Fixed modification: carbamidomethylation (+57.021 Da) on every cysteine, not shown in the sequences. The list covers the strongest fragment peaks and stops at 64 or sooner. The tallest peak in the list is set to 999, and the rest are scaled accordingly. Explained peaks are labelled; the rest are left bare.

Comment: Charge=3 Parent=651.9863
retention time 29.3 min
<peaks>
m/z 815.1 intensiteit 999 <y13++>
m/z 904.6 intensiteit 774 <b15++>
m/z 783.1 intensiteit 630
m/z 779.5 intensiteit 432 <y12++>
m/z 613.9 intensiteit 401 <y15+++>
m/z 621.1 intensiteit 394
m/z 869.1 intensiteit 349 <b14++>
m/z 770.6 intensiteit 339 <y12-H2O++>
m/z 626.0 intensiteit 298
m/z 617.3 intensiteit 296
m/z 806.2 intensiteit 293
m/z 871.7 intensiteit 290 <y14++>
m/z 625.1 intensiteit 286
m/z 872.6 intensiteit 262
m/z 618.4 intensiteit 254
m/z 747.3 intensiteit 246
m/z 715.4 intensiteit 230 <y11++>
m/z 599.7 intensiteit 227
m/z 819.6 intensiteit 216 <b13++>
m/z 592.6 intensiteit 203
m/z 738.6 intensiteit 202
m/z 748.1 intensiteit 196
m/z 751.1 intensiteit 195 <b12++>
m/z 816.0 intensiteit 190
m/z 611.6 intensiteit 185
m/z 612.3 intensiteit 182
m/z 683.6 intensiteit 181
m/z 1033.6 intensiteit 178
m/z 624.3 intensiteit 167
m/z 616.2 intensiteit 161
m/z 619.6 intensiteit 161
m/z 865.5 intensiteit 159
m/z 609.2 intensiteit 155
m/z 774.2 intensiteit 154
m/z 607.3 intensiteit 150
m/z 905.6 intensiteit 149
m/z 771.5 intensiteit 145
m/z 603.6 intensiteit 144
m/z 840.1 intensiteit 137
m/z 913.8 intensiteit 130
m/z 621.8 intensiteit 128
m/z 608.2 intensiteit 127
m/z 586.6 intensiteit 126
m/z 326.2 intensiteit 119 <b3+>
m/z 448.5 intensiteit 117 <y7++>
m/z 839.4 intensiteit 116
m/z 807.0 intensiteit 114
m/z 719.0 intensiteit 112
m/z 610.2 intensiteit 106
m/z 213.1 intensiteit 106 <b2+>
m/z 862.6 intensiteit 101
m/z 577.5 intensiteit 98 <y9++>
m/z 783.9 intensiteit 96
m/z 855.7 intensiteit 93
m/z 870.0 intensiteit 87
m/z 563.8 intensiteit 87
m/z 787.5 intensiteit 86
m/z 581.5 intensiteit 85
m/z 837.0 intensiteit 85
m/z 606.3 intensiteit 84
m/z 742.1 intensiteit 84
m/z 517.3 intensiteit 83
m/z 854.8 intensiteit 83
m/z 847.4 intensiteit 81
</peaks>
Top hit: S(+27.99)PLAQM(+15.99)EEERREHVAK [45%]; (+27.99)-SPLAQM(+15.99)EEERREHVAK [35%]
Neutral mass: 1952.937 Da

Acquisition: The sample was sourced from Rattus norvegicus. The study characterises AMPA receptor complexes containing the auxiliary subunit GSG1L in rat brain. GSG1L-containing complexes were affinity purified from solubilized brain membranes of wild-type rats with three anti-GSG1L antibodies, with GSG1L knockout brain as negative control, and co-purified proteins were quantified by LC-MS/MS. Sample details: material: brain membranes; extract: affinity purified protein complexes, in-gel tryptic digest. The protein sample was treated with trypsin for digestion. Instrument of acquisition: LTQ Orbitrap Elite. The fragment scans are low resolution (about ±0.5 m/z).